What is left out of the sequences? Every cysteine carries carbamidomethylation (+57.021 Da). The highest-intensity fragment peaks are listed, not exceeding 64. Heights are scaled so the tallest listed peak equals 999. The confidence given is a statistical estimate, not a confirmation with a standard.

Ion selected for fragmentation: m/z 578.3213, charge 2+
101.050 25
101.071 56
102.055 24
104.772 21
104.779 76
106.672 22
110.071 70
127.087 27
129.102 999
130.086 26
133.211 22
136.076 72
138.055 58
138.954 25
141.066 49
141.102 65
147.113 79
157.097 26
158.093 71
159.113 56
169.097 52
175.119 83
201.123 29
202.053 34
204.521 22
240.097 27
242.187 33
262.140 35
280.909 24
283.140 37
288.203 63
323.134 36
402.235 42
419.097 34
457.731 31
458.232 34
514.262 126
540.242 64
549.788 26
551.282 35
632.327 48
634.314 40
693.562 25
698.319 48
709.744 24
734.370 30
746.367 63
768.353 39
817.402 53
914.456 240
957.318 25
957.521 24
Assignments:
y1 +K 147.113
y2 +D 262.140
y6 632.327
y7 +N 746.367
y8 +A 817.402
y9 +P 914.456
y9^2+ 457.731
b2 +IK 242.187
y1-H2O 129.102
y1-NH3 130.086
y9^2+ 13C 458.232
What it could be:
1. IKPANAADLDK [99%]
Mods: none; Formula: C50H86N14O17; Calculated monoisotopic mass: 1154.6295 Da; Backbone bonds with an ion: 6 of 10; Taxon: Bordetella bronchiseptica; Stretches of unproven order: I1-K2, A6-L9

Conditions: Sample species: Bordetella bronchiseptica. Recorded for this sample: material: cells; medium: Stainer-Scholte medium. Peptides were produced with trypsin as the protease. Recorded on Q Exactive.